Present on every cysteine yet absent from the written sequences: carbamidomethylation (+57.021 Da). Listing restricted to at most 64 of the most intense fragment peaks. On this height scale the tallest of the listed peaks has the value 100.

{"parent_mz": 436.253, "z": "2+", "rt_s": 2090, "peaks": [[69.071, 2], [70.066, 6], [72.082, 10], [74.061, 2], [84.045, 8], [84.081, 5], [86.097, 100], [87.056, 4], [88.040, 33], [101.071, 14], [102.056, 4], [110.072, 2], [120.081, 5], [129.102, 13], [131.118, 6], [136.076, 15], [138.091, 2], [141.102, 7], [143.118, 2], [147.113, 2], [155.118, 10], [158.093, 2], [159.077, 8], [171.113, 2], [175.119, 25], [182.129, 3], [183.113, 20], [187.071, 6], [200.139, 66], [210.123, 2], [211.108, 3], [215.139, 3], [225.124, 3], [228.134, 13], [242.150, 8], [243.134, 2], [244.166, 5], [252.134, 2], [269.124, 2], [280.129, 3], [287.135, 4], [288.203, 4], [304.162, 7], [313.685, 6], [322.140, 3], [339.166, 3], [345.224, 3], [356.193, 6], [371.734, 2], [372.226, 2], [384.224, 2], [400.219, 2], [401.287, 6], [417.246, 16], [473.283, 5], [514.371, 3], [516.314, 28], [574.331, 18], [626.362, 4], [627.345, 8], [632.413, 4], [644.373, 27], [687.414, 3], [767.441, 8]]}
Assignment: NLQVIER (confidence 0.99)
Modifications: none | Calculated monoisotopic mass: 870.4923 Da | Share of listed intensity explained: 63% | Bond coverage: 5 of 6 | Protein match: Apoptosis-inducing factor 1, mitochondrial (aifm1, A0A8C4I295)
Peak assignments: 72.082 imm V, 84.045 imm E-18, 86.097 imm L/I, 87.056 a1, 101.071 imm Q, 102.056 imm E, 158.093 y1-17, 175.119 y1, 200.139 a2, 210.123 b2-18, 211.108 b2-17, 215.139 internal IE-28, 225.124 internal IE-18, 228.134 b2, 242.150 internal LQ, 243.134 internal IE, 287.135 y2-17, 304.162 y2, 313.685 y5-18(2+), 339.166 b3-17, 356.193 b3, 400.219 y3-17, 417.246 y3, 516.314 y4, 626.362 y5-18, 627.345 y5-17, 644.373 y5

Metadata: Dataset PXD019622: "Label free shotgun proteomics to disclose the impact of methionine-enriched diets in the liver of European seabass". Taxonomy: Dicentrarchus labrax. Recorded for this sample: material: liver; time: 85 days of feeding. Digestion enzyme: trypsin. Mass spectrometer used: Q Exactive.